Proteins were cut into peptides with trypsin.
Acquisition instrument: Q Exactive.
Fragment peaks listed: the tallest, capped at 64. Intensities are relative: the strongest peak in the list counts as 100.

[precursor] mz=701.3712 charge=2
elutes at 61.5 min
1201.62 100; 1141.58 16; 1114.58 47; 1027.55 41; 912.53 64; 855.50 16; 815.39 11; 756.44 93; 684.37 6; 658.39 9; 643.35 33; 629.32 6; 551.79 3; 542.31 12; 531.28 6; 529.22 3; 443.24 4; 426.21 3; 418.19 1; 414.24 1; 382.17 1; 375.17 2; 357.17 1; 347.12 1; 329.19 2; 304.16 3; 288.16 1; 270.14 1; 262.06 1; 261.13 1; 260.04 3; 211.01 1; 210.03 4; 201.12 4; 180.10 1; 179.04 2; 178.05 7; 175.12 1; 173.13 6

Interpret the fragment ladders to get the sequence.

The precursor's neutral mass is 1400.728 Da, given m/z 701.3712 and charge 2+.

Beginning at water plus a proton (19.018), read the y ions from the C-terminus:
y1 175.12: +156.10 = R
y3 329.19: +154.07 = a gap (could be G + P, in either order)
y4 443.24: +114.05 = N
y5 542.31: +99.07 = V
y6 643.35: +101.04 = T
y7 756.44: +113.09 = L/I
y8 855.50: +99.06 = V
y9 912.53: +57.03 = G
y10 1027.55: +115.02 = D
y11 1114.58: +87.03 = S
y12 1201.62: +87.04 = S
Subtracting the last y ion from MH+: 200.12 = a gap (could be L/I + S, or T + V, in either order)

Series: b; read from: N-terminus; start: a proton (1.007):
b2 201.12: +200.11 = a gap (could be L/I + S, or T + V, in either order)
b3 288.16: +87.04 = S

These steps get as far as {200.11}SSDGVLTVN{154.07}R, leaving the gaps open. L = Leu or Ile.

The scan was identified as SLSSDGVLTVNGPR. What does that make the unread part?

SL weighs 200.116, for the gap of 200.11.
GP weighs 154.074, for the gap of 154.07.
Its calculated mass is 1400.726 Da, and the precursor gives 1400.728.

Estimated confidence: 99%
Interpreted peaks: 1201.62 -> y12; 756.44 -> y7; 912.53 -> y9; 1114.58 -> y11; 1027.55 -> y10; 643.35 -> y6; 855.50 -> y8; 542.31 -> y5; 173.13 -> a2; 201.12 -> b2; 443.24 -> y4; 426.21 -> y4-NH3; 529.22 -> b6-H2O; 329.19 -> y3; 347.12 -> int. SSDG; 175.12 -> y1; 270.14 -> b3-H2O; 288.16 -> b3; 357.17 -> b4-H2O